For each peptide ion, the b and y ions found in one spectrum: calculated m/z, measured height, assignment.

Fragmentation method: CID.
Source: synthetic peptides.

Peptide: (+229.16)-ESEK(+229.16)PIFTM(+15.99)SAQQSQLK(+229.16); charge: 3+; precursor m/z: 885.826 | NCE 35
MZ=1142.682|INT=14 = b6
MZ=1140.601|INT=43 = b16^2
MZ=1118.637|INT=43 = y8
MZ=1084.059|INT=43 = b15^2
MZ=1041.095|INT=29 = y14^2
MZ=1031.605|INT=29 = y7
MZ=1020.030|INT=29 = b14^2
MZ=976.514|INT=86 = b13^2
MZ=960.568|INT=43 = y6
MZ=932.545|INT=29 = b4
MZ=912.484|INT=57 = b12^2
MZ=848.455|INT=57 = b11^2
MZ=832.509|INT=57 = y5
MZ=813.940|INT=14 = y12^2
MZ=812.936|INT=29 = b10^2
MZ=769.420|INT=29 = b9^2
MZ=704.450|INT=100 = y4
MZ=695.903|INT=43 = b8^2
MZ=645.379|INT=57 = b7^2
MZ=617.418|INT=43 = y3
MZ=575.287|INT=29 = b3
MZ=571.845|INT=43 = b6^2
MZ=489.360|INT=43 = y2
MZ=466.776|INT=14 = b4^2
MZ=376.276|INT=57 = y1

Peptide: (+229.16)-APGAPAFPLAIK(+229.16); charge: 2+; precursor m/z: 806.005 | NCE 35
MZ=1310.803|INT=95 = y11
MZ=1235.735|INT=13 = b11
MZ=1213.751|INT=4 = y10
MZ=1156.729|INT=6 = y9
MZ=1122.651|INT=10 = b10
MZ=1085.692|INT=86 = y8
MZ=1051.614|INT=6 = b9
MZ=988.639|INT=5 = y7
MZ=917.602|INT=20 = y6
MZ=841.477|INT=29 = b7
MZ=770.534|INT=100 = y5
MZ=694.409|INT=13 = b6
MZ=673.481|INT=5 = y4
MZ=655.905|INT=41 = y11^2
MZ=623.371|INT=2 = b5
MZ=578.868|INT=2 = y9^2
MZ=560.397|INT=15 = y3
MZ=543.350|INT=9 = y8^2
MZ=526.319|INT=47 = b4
MZ=489.360|INT=15 = y2
MZ=459.305|INT=3 = y6^2
MZ=455.282|INT=14 = b3
MZ=398.260|INT=2 = b2
MZ=376.276|INT=28 = y1
MZ=301.207|INT=41 = b1

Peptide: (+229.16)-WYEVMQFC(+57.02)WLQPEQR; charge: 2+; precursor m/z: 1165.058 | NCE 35
MZ=1913.867|INT=31 = y14
MZ=1897.897|INT=1 = b12
MZ=1800.844|INT=61 = b11
MZ=1750.804|INT=19 = y13
MZ=1672.785|INT=38 = b10
MZ=1621.761|INT=42 = y12
MZ=1559.701|INT=19 = b9
MZ=1522.693|INT=65 = y11
MZ=1391.652|INT=42 = y10
MZ=1373.622|INT=30 = b8
MZ=1263.594|INT=53 = y9
MZ=1213.591|INT=34 = b7
MZ=1116.526|INT=65 = y8
MZ=1066.523|INT=60 = b6
MZ=957.437|INT=14 = y14^2
MZ=956.495|INT=33 = y7
MZ=938.464|INT=57 = b5
MZ=875.906|INT=3 = y13^2
MZ=807.424|INT=65 = b4
MZ=770.416|INT=27 = y6
MZ=761.850|INT=1 = y11^2
MZ=708.355|INT=100 = b3
MZ=657.331|INT=20 = y5
MZ=579.313|INT=23 = b2
MZ=558.766|INT=1 = y8^2
MZ=529.273|INT=71 = y4
MZ=416.250|INT=24 = b1

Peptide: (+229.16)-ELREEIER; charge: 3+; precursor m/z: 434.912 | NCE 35
MZ=675.331|INT=10 = y5
MZ=564.809|INT=100 = b7^2
MZ=546.288|INT=11 = y4
MZ=500.287|INT=19 = b6^2
MZ=472.297|INT=80 = b2
MZ=443.745|INT=20 = b5^2
MZ=417.246|INT=28 = y3
MZ=416.220|INT=10 = y6^2
MZ=379.224|INT=10 = b4^2
MZ=359.213|INT=43 = b1
MZ=314.703|INT=13 = b3^2
MZ=304.162|INT=6 = y2
MZ=273.648|INT=1 = y4^2
MZ=175.119|INT=27 = y1

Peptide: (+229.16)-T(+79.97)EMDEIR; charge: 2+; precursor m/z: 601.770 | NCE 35
MZ=1028.421|INT=16 = b6
MZ=915.337|INT=78 = b5
MZ=792.356|INT=31 = y6
MZ=786.294|INT=56 = b4
MZ=671.267|INT=11 = b3
MZ=663.313|INT=39 = y5
MZ=540.227|INT=20 = b2
MZ=532.273|INT=14 = y4
MZ=417.246|INT=48 = y3
MZ=411.184|INT=16 = b1
MZ=396.681|INT=4 = y6^2
MZ=288.203|INT=100 = y2
MZ=175.119|INT=10 = y1

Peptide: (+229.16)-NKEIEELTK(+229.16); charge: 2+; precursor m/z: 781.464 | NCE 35
MZ=1218.714|INT=11 = y8
MZ=1186.652|INT=32 = b8
MZ=1090.619|INT=40 = y7
MZ=1085.604|INT=47 = b7
MZ=972.520|INT=72 = b6
MZ=961.577|INT=68 = y6
MZ=848.493|INT=53 = y5
MZ=843.477|INT=56 = b5
MZ=719.450|INT=62 = y4
MZ=714.435|INT=60 = b4
MZ=609.861|INT=1 = y8^2
MZ=601.351|INT=66 = b3
MZ=593.829|INT=14 = b8^2
MZ=590.407|INT=65 = y3
MZ=543.306|INT=1 = b7^2
MZ=486.764|INT=1 = b6^2
MZ=477.323|INT=34 = y2
MZ=472.308|INT=33 = b2
MZ=424.750|INT=5 = y5^2
MZ=422.242|INT=2 = b5^2
MZ=376.276|INT=100 = y1
MZ=360.229|INT=5 = y4^2
MZ=357.721|INT=2 = b4^2

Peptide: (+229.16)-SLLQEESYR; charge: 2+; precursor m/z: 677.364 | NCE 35
MZ=1179.609|INT=18 = b8
MZ=1037.526|INT=33 = y8
MZ=1016.546|INT=37 = b7
MZ=929.514|INT=100 = b6
MZ=924.442|INT=42 = y7
MZ=811.358|INT=28 = y6
MZ=800.472|INT=85 = b5
MZ=683.299|INT=8 = y5
MZ=671.429|INT=32 = b4
MZ=554.257|INT=85 = y4
MZ=543.370|INT=54 = b3
MZ=519.267|INT=1 = y8^2
MZ=430.286|INT=38 = b2
MZ=425.214|INT=84 = y3
MZ=338.182|INT=8 = y2
MZ=317.202|INT=26 = b1